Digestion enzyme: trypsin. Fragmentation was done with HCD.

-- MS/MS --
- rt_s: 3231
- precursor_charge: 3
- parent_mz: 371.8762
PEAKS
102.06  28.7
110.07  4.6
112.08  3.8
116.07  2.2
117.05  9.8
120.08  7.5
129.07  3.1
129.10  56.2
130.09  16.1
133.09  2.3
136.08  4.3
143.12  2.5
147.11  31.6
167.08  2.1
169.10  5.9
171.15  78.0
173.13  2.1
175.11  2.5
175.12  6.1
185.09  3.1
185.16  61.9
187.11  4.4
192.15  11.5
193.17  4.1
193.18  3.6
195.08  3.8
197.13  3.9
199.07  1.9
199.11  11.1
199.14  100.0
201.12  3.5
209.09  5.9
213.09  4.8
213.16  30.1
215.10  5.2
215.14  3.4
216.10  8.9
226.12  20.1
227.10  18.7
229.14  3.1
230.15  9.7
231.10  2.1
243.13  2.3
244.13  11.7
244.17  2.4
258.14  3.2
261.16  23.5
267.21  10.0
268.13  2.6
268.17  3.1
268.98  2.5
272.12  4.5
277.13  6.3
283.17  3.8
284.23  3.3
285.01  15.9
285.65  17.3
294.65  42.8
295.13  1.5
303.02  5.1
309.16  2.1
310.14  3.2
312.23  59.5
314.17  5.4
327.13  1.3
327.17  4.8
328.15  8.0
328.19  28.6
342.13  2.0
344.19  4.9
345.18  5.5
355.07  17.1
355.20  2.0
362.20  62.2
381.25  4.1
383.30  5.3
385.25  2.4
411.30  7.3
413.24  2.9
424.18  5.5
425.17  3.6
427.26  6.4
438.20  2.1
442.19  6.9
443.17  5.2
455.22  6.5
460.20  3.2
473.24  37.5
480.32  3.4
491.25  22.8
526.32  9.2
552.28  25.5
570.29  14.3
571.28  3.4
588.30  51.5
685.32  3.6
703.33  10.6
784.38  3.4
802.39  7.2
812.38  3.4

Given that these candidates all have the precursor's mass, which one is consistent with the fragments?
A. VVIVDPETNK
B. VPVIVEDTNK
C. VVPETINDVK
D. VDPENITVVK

Best fit: A
Series b and y, matched ions: 12 for A, 4 for B, 2 for C and 3 for D.

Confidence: secure
Ions assigned:
102.06,Imm-E
129.10,y1-18
130.09,y1-17
147.11,y1
171.15,a2
185.09,int. DP-28
185.16,int. VI-28
187.11,int. VD-28
199.11,int. PE-28
199.14,b2
209.09,int. PE-18
213.09,int. DP
213.16,int. VI
215.10,int. VD
216.10,int. TN
227.10,int. PE
231.10,int. ET
244.13,y2-17
261.16,y2
284.23,a3
285.65,y5-18(2+)
294.65,y5(2+)
310.14,int. PET-18
312.23,b3
328.15,int. PET
328.19,int. IVD
342.13,int. DPE
344.19,y3-18
345.18,y3-17
362.20,y3
383.30,a4
411.30,b4
427.26,int. VIVD
442.19,int. PETN
443.17,int. DPET
473.24,y4-18
491.25,y4
526.32,b5
570.29,y5-18
588.30,y5
685.32,y6-18
703.33,y6
784.38,y7-18
802.39,y7